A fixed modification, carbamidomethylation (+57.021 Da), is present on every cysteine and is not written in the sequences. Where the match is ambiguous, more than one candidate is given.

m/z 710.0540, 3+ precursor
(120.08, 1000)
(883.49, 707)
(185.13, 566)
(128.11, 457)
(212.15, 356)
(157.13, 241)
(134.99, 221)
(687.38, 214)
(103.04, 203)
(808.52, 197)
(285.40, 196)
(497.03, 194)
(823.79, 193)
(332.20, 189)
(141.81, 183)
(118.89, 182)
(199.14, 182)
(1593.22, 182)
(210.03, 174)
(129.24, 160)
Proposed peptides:
1. IAFIDPLSGLM[+15.9949]APVGQNQLK, possible
Interpreted peaks:
y6	687.38
y8 +PV	883.49
b2 +IA	185.13
b3 +F	332.20
a2	157.13
Imm-F	120.08

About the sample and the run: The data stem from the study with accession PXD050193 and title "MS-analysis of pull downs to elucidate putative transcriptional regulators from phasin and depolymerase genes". The sample derives from Cupriavidus necator H16. Sample details: strain: Re2058/pCB113 (derived from H16); material: promoter pull-down eluate from crude protein extract; medium: mineral salts medium with canola oil and urea; treatment: promoter DNA pull-down. Peptides were produced with trypsin as the protease. Mass spectrometer: Q Exactive HF. Multiply charged fragments may be listed at their singly charged m/z, since the data were charge-deconvoluted.